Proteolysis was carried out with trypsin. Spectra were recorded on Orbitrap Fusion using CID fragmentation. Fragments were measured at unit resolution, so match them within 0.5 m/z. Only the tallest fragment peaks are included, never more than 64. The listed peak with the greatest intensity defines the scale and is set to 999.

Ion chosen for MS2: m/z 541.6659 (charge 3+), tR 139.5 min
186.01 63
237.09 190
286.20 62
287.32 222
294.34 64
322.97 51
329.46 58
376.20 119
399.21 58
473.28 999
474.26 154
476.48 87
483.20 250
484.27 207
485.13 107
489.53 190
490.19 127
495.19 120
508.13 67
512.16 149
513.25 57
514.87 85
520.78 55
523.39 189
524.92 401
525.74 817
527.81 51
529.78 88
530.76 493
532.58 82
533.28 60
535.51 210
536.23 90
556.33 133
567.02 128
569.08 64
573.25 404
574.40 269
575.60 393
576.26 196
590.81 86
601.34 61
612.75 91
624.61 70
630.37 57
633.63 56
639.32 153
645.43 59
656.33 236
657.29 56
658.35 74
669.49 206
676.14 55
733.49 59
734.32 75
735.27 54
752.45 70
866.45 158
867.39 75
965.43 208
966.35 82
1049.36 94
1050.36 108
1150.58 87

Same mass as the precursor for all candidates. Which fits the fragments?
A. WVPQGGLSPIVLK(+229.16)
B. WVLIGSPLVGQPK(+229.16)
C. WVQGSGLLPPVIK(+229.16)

B, namely WVLIGSPLVGQPK(+229.16). Matches (b and y ions) = 5 for A, 19 for B and 6 for C.

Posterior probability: 99%
Fragment ions:
ion	m/z
y(2)++	237.09
b(2)	286.20
y(1)	376.20
b(3)	399.21
y(2)	473.28
y(2) isotope	474.26
b(9)++	483.20
b(4) or b(10)++	512.16
y(8)++	527.81
y(9)++	556.33
b(11)-H2O++	567.02
b(11)++	575.60
y(3)	601.34
y(10)++	612.75
b(6)	656.33
b(6) isotope	657.29
y(4)	658.35
y(11)++	669.49
b(8)	866.45
b(8) isotope	867.39
b(9)	965.43
b(9) isotope	966.35
b(11)	1150.58